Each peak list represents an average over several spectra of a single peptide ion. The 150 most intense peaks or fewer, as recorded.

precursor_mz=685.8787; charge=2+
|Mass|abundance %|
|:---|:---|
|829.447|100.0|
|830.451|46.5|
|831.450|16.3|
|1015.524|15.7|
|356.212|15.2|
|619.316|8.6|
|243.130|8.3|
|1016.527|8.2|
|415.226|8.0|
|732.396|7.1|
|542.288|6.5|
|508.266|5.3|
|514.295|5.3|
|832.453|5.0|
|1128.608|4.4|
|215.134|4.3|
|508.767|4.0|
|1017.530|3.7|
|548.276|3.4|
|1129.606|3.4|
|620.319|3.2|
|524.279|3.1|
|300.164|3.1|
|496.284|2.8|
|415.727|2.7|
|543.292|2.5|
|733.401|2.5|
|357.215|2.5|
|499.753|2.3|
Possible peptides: {"ELLWPLAEMLR": "99%"}
Modifications: none
Intensity explained: 99%
Stretches of unproven order: E1-L2, E8-R11
Peaks accounted for:
y(7)	829.45
y(7) 13C	830.45
y(7) 13C2	831.45
y(8)	1015.52
b(3)	356.21
y(5)	619.32
b(2)	243.13
y(8) 13C	1016.53
y(7)++	415.23
y(6)	732.40
b(4)	542.29
y(8)++	508.27
a(4)	514.30
y(7) 13C3	832.45
y(9)	1128.61
a(2)	215.13
y(8)++ 13C	508.77
y(8) 13C2	1017.53
y(4)	548.28
y(9) 13C	1129.61
y(5) 13C	620.32
b(4)-H2O	524.28
internal LW	300.16
y(7)++ 13C	415.73
b(4) 13C	543.29
y(6) 13C	733.40
b(3) 13C	357.22
y(8)-NH3++	499.75

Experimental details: Species of origin: Zea mays. Fragmentation technique: CID.